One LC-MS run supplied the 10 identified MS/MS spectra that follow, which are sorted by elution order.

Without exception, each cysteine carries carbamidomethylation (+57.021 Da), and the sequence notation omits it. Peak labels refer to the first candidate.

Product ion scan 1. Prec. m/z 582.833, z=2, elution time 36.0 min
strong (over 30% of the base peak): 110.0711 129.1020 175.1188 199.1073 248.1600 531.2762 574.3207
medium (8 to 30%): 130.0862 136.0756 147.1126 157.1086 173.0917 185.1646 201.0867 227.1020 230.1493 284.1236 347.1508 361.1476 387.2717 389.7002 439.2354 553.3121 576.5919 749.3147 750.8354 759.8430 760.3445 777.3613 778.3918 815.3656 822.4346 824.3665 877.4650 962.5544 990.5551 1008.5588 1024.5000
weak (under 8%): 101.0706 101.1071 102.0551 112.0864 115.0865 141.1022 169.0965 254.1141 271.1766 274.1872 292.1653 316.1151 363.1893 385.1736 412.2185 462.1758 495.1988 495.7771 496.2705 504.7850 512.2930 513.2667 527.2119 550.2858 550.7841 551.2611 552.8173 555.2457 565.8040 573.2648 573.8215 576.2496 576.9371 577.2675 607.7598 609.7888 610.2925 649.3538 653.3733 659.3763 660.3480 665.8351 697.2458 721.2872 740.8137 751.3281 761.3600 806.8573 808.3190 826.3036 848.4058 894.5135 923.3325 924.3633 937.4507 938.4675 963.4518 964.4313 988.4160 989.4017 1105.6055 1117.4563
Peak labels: imm(Q) (101.0706) | imm(E) (102.0551) | imm(H) (110.0711) | imm(R-NH3) (112.0864) | y1-H2O (157.1086) | y1 (175.1188) | y2-NH3 (271.1766) | y3 (387.2717) | b6^2 (389.7002) | b7^2 (439.2354) | b8^2 (495.7771) | y8-NH3^2 (496.2705) | y8^2 (504.7850) | b4 (512.2930) | parent-NH3^2 (574.3207) | b5 (649.3538) | y5 (653.3733) | b6 (778.3918) | b7 (877.4650) | y7 (894.5135) | a8 (962.5544) | b8 (990.5551) | y8 (1008.5588)
Likeliest peptide: RNQLHEVIR
Certainty: secure
Competing matches: none found
Formula: C49H85N19O14 | Matched intensity: 31%

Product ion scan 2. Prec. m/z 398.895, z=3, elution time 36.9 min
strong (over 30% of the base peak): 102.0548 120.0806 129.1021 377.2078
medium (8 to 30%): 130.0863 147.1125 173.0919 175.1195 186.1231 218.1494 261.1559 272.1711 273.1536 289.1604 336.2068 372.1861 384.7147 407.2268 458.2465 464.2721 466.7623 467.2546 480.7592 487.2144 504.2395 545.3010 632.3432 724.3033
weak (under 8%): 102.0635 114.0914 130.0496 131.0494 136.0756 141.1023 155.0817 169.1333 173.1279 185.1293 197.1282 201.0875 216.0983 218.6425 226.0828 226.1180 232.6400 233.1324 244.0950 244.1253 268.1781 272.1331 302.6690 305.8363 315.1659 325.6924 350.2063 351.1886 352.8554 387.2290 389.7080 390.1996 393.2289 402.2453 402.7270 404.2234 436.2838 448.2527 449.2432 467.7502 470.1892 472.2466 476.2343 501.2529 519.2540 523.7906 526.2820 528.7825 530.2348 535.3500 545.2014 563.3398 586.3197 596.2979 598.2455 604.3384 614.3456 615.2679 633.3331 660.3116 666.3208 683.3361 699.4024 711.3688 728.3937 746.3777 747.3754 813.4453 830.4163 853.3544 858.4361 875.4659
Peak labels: y1 (175.1195) | b4^2 (232.6400) | y5^2 (273.1536) | b6^2 (325.6924) | b3 (351.1886) | y4 (448.2527) | b4 (464.2721) | a5 (535.3500) | y5 (545.3010) | b5 (563.3398) | y6 (632.3432)
Likeliest peptide: RHGLVSPSSVR
Certainty: probable
Competing matches: none found
Formula: C50H87N19O15 | Matched intensity: 9%

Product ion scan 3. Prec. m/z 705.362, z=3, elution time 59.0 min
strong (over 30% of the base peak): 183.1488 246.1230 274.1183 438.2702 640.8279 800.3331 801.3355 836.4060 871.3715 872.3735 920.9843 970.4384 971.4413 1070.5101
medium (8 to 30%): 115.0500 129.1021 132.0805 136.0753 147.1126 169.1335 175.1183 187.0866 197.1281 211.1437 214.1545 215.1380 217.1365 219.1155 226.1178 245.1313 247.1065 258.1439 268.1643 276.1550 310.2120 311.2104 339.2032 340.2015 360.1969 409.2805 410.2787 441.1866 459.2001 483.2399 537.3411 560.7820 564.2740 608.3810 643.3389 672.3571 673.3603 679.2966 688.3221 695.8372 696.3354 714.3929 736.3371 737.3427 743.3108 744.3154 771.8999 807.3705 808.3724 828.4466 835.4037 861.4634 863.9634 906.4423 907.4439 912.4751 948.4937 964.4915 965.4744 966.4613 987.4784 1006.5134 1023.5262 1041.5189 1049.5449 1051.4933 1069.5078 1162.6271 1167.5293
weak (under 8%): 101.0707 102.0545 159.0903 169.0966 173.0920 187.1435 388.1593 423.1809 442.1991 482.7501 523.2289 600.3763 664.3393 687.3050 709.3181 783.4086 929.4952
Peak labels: imm(Q) (101.0707) | imm(E) (102.0545) | y1-H2O (129.1021) | y1 (147.1126) | imm(W) (159.0903) | y3-H2O^2 (187.0866) | a2 (246.1230) | y2-H2O (258.1439) | b2 (274.1183) | y2 (276.1550) | b3 (388.1593) | b4-H2O (441.1866) | b4 (459.2001) | y6 (672.3571) | b6 (687.3050) | y12^2 (714.3929) | y13^2 (771.8999) | y14^2 (828.4466) | y15^2 (863.9634) | y8-NH3 (912.4751) | y16^2 (920.9843) | y8 (929.4952)
Likeliest peptide: SWNALDEQLKKEPIADEK
Certainty: secure
Competing matches: none found
Formula: C93H148N24O32 | Matched intensity: 24%
Likely also present: GAPIVVAGGYGM(ox)GSR, charge 2, m/z 704.35; its peaks: y1 (175.1183) | b3 (226.1178) | b4 (339.2032) | b5 (438.2702) | y5 (523.2289) | b6 (537.3411) | y7 (743.3108) | y8 (800.3331) | y9 (871.3715) | y10 (970.4384) | y11 (1069.5078)

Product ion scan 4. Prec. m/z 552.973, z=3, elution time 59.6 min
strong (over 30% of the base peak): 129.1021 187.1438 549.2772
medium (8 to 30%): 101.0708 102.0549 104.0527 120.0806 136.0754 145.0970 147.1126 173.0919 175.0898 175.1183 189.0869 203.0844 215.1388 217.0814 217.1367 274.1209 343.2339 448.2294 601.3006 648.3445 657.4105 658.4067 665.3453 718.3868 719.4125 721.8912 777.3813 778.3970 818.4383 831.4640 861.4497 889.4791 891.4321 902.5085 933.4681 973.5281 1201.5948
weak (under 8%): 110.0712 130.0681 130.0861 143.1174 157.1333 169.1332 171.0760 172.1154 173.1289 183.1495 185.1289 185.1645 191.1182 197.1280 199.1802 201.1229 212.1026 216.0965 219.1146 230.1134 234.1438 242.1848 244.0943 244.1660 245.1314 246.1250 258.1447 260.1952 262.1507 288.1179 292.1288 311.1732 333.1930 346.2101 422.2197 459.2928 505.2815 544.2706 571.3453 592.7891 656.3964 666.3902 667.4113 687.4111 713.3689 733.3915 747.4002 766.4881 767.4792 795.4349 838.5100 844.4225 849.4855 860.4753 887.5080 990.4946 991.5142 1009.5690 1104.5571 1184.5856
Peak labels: imm(E) (102.0549) | y1 (175.1183) | a2 (187.1438) | b2-H2O (197.1280) | b2 (215.1388) | y2 (262.1507) | internal PNV (311.1732) | y3 (448.2294) | b9^2 (505.2815) | y4 (549.2772) | y10-NH3^2 (592.7891) | y10^2 (601.3006) | y5 (648.3445) | y11^2 (665.3453) | b6 (667.4113) | y12-NH3^2 (713.3689) | y12^2 (721.8912) | b13-NH3^2 (733.3915) | b7 (766.4881) | y6 (777.3813) | y7 (891.4321) | y8 (990.4946) | b9 (1009.5690) | y10 (1201.5948)
Likeliest peptide: TIIKPNVNEVTWSR
Certainty: secure
Competing matches: none found
Formula: C74H121N21O22 | Matched intensity: 37%
Likely also present: MAALM(ox)EVPVK, charge 2, m/z 552.79; its peaks: y1 (147.1126) | b2 (203.0844) | b3 (274.1209) | y3 (343.2339) | y5 (571.3453) | y7 (831.4640)

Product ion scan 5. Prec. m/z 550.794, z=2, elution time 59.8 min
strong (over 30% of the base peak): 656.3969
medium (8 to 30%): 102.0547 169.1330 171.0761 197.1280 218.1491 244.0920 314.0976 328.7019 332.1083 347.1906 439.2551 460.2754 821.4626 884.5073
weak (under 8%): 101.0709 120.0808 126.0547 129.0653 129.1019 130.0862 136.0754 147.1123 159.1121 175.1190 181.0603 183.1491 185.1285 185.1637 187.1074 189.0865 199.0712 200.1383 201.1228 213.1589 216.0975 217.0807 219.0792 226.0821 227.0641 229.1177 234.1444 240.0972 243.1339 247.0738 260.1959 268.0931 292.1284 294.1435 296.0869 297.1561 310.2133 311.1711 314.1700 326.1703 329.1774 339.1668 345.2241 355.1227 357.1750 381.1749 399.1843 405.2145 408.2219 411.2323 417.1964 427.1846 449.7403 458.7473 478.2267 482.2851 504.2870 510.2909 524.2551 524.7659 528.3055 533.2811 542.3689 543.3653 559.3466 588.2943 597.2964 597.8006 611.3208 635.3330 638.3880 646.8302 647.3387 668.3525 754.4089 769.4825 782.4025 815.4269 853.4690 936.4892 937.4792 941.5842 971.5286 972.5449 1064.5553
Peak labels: a1 (102.0547) | y1-H2O (129.1019) | y1-NH3 (130.0862) | y1 (147.1123) | internal PV-CO (169.1330) | internal VI-CO (185.1637) | a2 (189.0865) | internal PV (197.1280) | b2-H2O (199.0712) | y2-H2O (200.1383) | y2-NH3 (201.1228) | internal VI (213.1589) | b2 (217.0807) | y2 (218.1491) | internal DL (229.1177) | internal IE (243.1339) | internal LPV (310.2133) | b3-H2O (314.0976) | internal IEA (314.1700) | internal DLP (326.1703) | y6^2 (328.7019) | y3-H2O (329.1774) | b3 (332.1083) | y3 (347.1906) | b4-H2O (427.1846) | internal PVIE (439.2551) | y4 (460.2754) | internal PVIEA (510.2909) | y5 (559.3466) | y6-H2O (638.3880) | y6 (656.3969) | y7 (769.4825) | y8 (884.5073) | y9 (971.5286)
Likeliest peptide: ESDLPVIEAK
Certainty: secure
Competing matches: none found
Formula: C48H81N11O18 | Matched intensity: 64%
Likely also present: ENIVEQDPLEHGIR, charge 3, m/z 550.28; its peaks: y1 (175.1190) | b2 (244.0920) | y3 (345.2241) | b3 (357.1750) | y4 (482.2851) | y5 (611.3208) | y7 (821.4626) | y8 (936.4892)

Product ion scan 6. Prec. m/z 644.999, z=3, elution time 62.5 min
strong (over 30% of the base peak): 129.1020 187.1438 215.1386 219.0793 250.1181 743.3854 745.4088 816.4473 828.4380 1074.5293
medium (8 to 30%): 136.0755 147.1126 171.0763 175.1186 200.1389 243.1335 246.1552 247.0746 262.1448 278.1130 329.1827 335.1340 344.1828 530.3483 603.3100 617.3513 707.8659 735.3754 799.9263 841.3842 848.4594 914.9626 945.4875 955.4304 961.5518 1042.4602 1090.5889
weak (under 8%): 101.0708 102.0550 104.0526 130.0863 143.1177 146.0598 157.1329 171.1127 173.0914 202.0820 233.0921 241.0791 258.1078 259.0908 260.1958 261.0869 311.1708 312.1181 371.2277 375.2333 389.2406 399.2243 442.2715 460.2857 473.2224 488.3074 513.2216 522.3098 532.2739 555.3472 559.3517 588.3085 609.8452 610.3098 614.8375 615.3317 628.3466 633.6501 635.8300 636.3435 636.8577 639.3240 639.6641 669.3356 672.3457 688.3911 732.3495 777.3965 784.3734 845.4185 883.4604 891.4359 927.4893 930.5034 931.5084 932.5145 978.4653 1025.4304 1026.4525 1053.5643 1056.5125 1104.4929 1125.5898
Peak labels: imm(E) (102.0550) | y1-H2O (129.1020) | y1-NH3 (130.0863) | imm(Y) (136.0755) | y1 (147.1126) | a2 (250.1181) | internal AAD (258.1078) | b2-NH3 (261.0869) | b2 (278.1130) | b3 (335.1340) | y3-NH3 (344.1828) | y6 (532.2739) | y7 (603.3100) | y12^2 (614.8375) | parent-NH3^3 (639.3240) | parent-NH3^3 13C (639.6641) | y13^2 (672.3457) | y14^2 (707.8659) | y8 (732.3495) | y15^2 (743.3854) | y16^2 (799.9263) | y17^2 (828.4380)
Likeliest peptide: NYGIAADRLNIEAGGGVDK
Certainty: secure
Competing matches: none found
Formula: C82H133N25O29 | Matched intensity: 34%
Likely also present: TLEEAGAEVELK, charge 2, m/z 644.83; its peaks: b2 (215.1386) | y2 (260.1958) | y3 (389.2406) | b4 (473.2224) | y4 (488.3074) | y5 (617.3513) | y6 (688.3911) | y7 (745.4088) | y8 (816.4473) | y9 (945.4875) | y10 (1074.5293)

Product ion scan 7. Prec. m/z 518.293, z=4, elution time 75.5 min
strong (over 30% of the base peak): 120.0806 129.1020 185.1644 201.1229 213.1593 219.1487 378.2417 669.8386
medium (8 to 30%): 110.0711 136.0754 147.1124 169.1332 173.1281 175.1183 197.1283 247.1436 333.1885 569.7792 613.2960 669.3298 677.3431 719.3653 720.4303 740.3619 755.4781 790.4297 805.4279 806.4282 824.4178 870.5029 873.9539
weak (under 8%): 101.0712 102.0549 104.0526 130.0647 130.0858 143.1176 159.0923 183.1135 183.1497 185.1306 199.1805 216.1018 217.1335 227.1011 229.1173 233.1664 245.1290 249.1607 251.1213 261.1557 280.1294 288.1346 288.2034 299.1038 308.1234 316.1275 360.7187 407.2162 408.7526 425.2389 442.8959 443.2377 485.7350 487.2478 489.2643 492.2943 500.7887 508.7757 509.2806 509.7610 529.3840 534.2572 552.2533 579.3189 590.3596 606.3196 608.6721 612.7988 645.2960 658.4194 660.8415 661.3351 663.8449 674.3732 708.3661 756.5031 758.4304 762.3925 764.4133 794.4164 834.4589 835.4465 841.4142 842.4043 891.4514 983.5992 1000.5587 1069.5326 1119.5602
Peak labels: imm(E) (102.0549) | imm(F) (120.0806) | y1 (175.1183) | a2 (219.1487) | b2 (247.1436) | y6^2 (378.2417) | internal PVLD (425.2389) | b8-H2O^2 (485.7350) | y8^2 (492.2943) | y4 (529.3840) | y10^2 (590.3596) | y15^3 (608.6721) | y5 (658.4194) | y6 (755.4781) | b6 (762.3925) | y13-NH3^2 (790.4297) | y7 (870.5029) | b7 (891.4514) | y8 (983.5992) | b9-H2O (1069.5326)
Likeliest peptide: FVLNCKEPVLDPELLKR
Certainty: secure
Competing matches: none found
Formula: C94H156N24O26S | Matched intensity: 25% | Protein match: Phosphate-specific transport system accessory protein PhoU (phoU, A0A415MU24) | Residues: 103-119

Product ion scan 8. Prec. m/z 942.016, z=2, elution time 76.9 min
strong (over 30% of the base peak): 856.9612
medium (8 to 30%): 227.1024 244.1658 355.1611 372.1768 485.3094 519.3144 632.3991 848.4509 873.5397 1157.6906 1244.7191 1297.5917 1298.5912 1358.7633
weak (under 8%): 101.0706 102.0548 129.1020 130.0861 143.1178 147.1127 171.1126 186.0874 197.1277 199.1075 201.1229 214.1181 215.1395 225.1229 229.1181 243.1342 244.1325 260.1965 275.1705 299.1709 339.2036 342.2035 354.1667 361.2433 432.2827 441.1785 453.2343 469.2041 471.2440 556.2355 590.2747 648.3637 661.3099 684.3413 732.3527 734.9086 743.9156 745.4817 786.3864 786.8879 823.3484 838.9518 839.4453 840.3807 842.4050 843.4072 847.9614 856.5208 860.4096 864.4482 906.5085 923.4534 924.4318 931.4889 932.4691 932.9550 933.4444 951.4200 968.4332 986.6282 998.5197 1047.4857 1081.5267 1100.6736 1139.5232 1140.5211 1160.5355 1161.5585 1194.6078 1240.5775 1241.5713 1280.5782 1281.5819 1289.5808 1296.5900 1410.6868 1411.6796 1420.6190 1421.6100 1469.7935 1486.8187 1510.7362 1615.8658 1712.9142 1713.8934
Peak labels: imm(Q) (101.0706) | imm(E) (102.0548) | y1-H2O (129.1020) | y1-NH3 (130.0861) | a2 (143.1178) | y1 (147.1127) | b2 (171.1126) | internal VP (197.1277) | internal PE-CO (199.1075) | internal LS (201.1229) | internal TL (215.1395) | internal PE (227.1024) | y2 (260.1965) | internal PEQ (355.1611) | y3 (361.2433) | y4 (432.2827) | internal PEQN (469.2041) | y5 (519.3144) | internal PEQNS (556.2355) | y6 (632.3991) | y14-H2O^2 (734.9086) | y14^2 (743.9156) | y7 (745.4817) | y16-H2O^2 (847.9614) | y16-NH3^2 (848.4509) | y8-NH3 (856.5208) | y16^2 (856.9612) | y8 (873.5397) | y9 (986.6282) | y10 (1100.6736) | y11 (1157.6906) | y12 (1244.7191) | y13 (1358.7633) | y14-NH3 (1469.7935) | y14 (1486.8187) | y15 (1615.8658) | y16 (1712.9142)
Likeliest peptide: AVPEQNSGNIQILSATLK
Certainty: secure
Competing matches: none found
Formula: C81H139N23O28 | Matched intensity: 59%
Likely also present: EIEVLGTCDNTYPLQK, charge 2, m/z 940.46; its peaks: b2 (243.1342) | y2 (275.1705) | b3 (372.1768) | b4 (471.2440) | y4 (485.3094) | y11 (1296.5900)

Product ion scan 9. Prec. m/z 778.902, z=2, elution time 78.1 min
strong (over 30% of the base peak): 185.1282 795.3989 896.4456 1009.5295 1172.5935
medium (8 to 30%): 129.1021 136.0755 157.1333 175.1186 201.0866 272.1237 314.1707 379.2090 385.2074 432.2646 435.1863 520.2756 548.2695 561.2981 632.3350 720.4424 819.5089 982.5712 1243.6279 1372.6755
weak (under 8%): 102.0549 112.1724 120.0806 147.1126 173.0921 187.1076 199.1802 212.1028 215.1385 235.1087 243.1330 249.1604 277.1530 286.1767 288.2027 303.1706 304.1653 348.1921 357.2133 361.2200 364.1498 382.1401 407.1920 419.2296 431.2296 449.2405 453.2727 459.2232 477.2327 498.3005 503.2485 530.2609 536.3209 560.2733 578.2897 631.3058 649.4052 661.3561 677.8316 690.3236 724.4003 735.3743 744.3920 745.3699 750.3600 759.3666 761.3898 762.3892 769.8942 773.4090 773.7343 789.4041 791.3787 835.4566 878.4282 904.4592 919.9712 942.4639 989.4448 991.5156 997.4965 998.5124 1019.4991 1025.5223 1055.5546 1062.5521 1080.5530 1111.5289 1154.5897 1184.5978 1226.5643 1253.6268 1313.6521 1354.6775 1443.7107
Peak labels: imm(E) (102.0549) | imm(Y) (136.0755) | a2 (157.1333) | internal AE-CO (173.0921) | y1 (175.1186) | b2 (185.1282) | internal SV (187.1076) | internal AE (201.0866) | internal LT (215.1385) | internal AY (235.1087) | internal YL-CO (249.1604) | internal AEA (272.1237) | internal YL (277.1530) | a3 (286.1767) | b3 (314.1707) | internal AYL (348.1921) | a4 (357.2133) | y3 (361.2200) | internal EAY (364.1498) | b4 (385.2074) | internal AEAY (435.1863) | internal AYLT (449.2405) | internal EAYL (477.2327) | a5 (520.2756) | b5-H2O (530.2609) | b5 (548.2695) | y5 (561.2981) | y10-NH3^2 (578.2897) | y6 (632.3350) | b6 (661.3561) | y12-H2O^2 (677.8316) | b7-H2O (744.3920) | parent-H2O^2 (769.8942) | y7 (795.3989) | y8-H2O (878.4282) | y8 (896.4456) | y9-H2O (991.5156) | y9 (1009.5295) | y10-H2O (1154.5897) | y10 (1172.5935) | y11 (1243.6279) | y12 (1372.6755) | y13 (1443.7107)
Likeliest peptide: IAEAYLTYAEASVR
Certainty: secure
Competing matches: none found
Formula: C70H109N17O23 | Matched intensity: 73%
Likely also present: ILRDPEASDNDKYVALTFLR, charge 3, m/z 779.41; its peaks: y2 (288.2027) | b4 (498.3005) | y4 (536.3209) | y5 (649.4052) | y6 (720.4424) | b6 (724.4003) | y7 (819.5089) | y8 (982.5712) | b9 (997.4965) | b10 (1111.5289) | b11 (1226.5643)

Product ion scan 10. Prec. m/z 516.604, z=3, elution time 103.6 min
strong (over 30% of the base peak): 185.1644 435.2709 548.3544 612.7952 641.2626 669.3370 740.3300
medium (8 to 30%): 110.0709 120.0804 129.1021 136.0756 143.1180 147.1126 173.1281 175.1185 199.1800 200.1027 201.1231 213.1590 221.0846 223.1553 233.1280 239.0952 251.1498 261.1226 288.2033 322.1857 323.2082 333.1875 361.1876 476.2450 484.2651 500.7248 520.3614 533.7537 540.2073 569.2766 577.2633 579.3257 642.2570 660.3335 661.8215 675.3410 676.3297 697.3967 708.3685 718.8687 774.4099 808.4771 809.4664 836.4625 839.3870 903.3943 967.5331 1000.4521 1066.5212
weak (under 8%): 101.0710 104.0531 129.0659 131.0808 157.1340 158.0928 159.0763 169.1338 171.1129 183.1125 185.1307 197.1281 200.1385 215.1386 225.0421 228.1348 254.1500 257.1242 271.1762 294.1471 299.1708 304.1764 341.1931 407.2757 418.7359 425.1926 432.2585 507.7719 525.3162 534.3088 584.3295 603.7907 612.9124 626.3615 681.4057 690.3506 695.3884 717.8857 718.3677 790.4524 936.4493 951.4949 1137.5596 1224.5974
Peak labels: imm(M) (104.0531) | imm(H) (110.0709) | y1-H2O (129.1021) | imm(Y) (136.0756) | y1 (147.1126) | a2 (223.1553) | b2 (251.1498) | y2 (294.1471) | b3-H2O (304.1764) | b3 (322.1857) | b6^2 (323.2082) | y3-CH4SO (361.1876) | a4 (407.2757) | y3 (425.1926) | b4 (435.2709) | y8^2 (500.7248) | a5 (520.3614) | y4 (540.2073) | b5 (548.3544) | y5-CH4SO (577.2633) | y5 (641.2626) | y6-CH4SO (676.3297) | y6 (740.3300) | b7-H2O (790.4524) | b7 (808.4771) | y7 (903.3943) | y8-CH4SO (936.4493) | y8 (1000.4521)
Likeliest peptide: HLALLPYVTDMM(ox)K
Certainty: probable
Competing matches: HLALLPYVTDM(ox)MK [outside chance]
Too few site-determining ions to place the modification firmly.
Formula: C70H114N16O19S2 | Matched intensity: 40%
Likely also present: GKGAAIGAAVGAAVGTGAGVAIGHK, charge 4, m/z 516.04; its peaks: y3 (341.1931) | y5 (525.3162) | b8 (626.3615) | y7 (681.4057) | b9 (697.3967) | y9 (809.4664) | y11 (967.5331)

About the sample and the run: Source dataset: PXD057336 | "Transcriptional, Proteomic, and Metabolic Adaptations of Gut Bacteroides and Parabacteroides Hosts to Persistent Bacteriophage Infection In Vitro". The study asks how gut Bacteroides and Parabacteroides hosts adapt to persistent phage infection (crAss-like and other phages), allowing phage and host to coexist. Four phage-host pairs were serially co-cultured with phage, or without phage as controls, for 5 days in FAB medium, with 4 biological replicates each. Cell pellets and culture supernatants were collected at mid-log phase on day 5 for proteomics. Proteins were proteolysed with trypsin. Mass spectrometer: Orbitrap Exploris 480. Fragmentation method: HCD.